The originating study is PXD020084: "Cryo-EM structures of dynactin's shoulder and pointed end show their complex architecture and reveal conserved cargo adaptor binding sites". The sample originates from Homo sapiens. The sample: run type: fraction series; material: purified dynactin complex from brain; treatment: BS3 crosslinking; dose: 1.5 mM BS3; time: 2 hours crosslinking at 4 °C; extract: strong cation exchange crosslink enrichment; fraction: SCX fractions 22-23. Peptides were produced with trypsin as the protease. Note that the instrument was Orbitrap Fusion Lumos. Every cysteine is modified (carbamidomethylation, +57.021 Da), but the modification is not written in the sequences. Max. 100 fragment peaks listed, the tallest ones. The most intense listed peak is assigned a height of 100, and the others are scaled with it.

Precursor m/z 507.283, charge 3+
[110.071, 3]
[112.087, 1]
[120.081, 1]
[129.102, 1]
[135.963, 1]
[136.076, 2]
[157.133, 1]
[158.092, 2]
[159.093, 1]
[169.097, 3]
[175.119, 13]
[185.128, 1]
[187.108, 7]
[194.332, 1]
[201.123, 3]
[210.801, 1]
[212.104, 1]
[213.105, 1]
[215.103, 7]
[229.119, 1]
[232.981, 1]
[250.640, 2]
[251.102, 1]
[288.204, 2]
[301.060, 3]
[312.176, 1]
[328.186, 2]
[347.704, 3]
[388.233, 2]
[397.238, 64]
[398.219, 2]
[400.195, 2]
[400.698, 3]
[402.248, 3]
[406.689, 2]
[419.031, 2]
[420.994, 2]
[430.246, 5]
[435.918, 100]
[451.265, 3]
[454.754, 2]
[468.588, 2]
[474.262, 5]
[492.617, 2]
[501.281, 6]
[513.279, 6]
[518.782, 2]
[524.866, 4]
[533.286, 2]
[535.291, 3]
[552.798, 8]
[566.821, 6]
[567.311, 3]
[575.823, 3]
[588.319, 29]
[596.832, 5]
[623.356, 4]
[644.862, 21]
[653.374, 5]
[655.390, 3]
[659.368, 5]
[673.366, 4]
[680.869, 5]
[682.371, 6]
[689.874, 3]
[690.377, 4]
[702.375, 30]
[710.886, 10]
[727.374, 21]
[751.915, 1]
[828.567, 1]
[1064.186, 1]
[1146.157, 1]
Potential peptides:
1. VDIAGRDVSRYLR	99%
Mods: none | Formula: C65H110N22O20 | Calculated mass: 1518.8267 Da | Bond coverage: 9 of 12 | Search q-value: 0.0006 | Protein: Beta-centractin (ACTR1B, P42025) | Taxon: Homo sapiens | Neutral mass: 1518.827 Da
Matched peaks: imm R-NH3 at 112.087 | imm Y at 136.076 | int(IA-CO) at 157.133 | y1-NH3 at 158.092 | y1 at 175.119 | int(IA) at 185.128 | a2 at 187.108 | int(DI-CO) at 201.123 | b2 at 215.103 | int(DI) at 229.119 | y2 at 288.204 | b3 at 328.186 | y5^2 at 347.704 | y6-H2O^2 at 388.233 | y6^2 at 397.238 | int(AGRD) at 400.195 | y11^3 at 435.918 | y3 at 451.265 | y7^2 at 454.754 | y12^3 at 474.262 | parent-H2O^3 at 501.281 | b10^2 at 535.291 | y9-NH3^2 at 552.798 | y10-NH3^2 at 588.319 | y10^2 at 596.832 | y11-NH3^2 at 644.862 | y11^2 at 653.374 | b12^2 at 673.366 | y12-NH3^2 at 702.375 | y12^2 at 710.886 | b7 at 727.374